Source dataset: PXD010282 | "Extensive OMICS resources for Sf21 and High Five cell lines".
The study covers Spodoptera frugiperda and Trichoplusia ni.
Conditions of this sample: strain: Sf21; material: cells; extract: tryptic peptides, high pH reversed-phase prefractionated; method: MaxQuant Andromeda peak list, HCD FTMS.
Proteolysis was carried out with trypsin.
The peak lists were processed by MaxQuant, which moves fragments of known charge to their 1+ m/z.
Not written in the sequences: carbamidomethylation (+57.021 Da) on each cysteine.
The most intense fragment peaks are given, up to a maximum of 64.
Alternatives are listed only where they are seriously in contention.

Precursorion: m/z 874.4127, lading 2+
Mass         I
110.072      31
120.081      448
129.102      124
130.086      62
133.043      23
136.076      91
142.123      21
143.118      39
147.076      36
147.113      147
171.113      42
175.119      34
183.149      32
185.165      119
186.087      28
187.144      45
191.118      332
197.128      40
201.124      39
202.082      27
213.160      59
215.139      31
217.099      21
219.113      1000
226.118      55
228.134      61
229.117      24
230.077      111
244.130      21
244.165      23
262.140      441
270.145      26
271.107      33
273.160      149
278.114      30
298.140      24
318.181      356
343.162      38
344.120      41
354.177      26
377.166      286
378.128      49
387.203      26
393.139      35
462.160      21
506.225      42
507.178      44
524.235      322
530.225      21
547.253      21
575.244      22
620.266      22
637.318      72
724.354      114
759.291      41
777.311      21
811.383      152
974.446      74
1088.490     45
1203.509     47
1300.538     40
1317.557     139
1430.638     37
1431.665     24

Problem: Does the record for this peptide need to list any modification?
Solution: Yes, the following: deamidation on N13.

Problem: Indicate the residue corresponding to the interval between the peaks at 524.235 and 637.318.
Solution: A residue mass of 113.084, that of leucine or isoleucine (L/I), matches the observed gap of 113.083.

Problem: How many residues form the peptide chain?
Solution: Residues: 15.

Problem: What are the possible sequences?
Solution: FAVLNDNYSSIFN(+0.98)DK
How sure: 0.99

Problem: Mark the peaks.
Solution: 120.081 immonium F, 129.102 y1-H2O, 130.086 y1-NH3, 136.076 immonium Y, 143.118 internal AV-CO, 147.113 y1, 171.113 internal AV, 185.165 internal VL-CO, 191.118 a2, 201.124 internal SI, 202.082 internal ND-CO, 213.160 internal VL, 219.113 b2, 228.134 internal LN, 230.077 internal ND, 244.130 y2-H2O, 262.140 y2, 278.114 internal NY, 318.181 b3, 343.162 internal LND, 344.120 internal NDN, 377.166 y3, 378.128 internal FN(+0.98)D, 393.139 internal DNY, 506.225 y4-H2O, 524.235 y4, 637.318 y5, 724.354 y6, 811.383 y7, 974.446 y8, 1088.490 y9, 1203.509 y10, 1300.538 y11-NH3, 1317.557 y11, 1430.638 y12

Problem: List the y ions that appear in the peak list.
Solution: y1, y2, y3, y4, y5, y6, y7, y8, y9, y10, y11 and y12.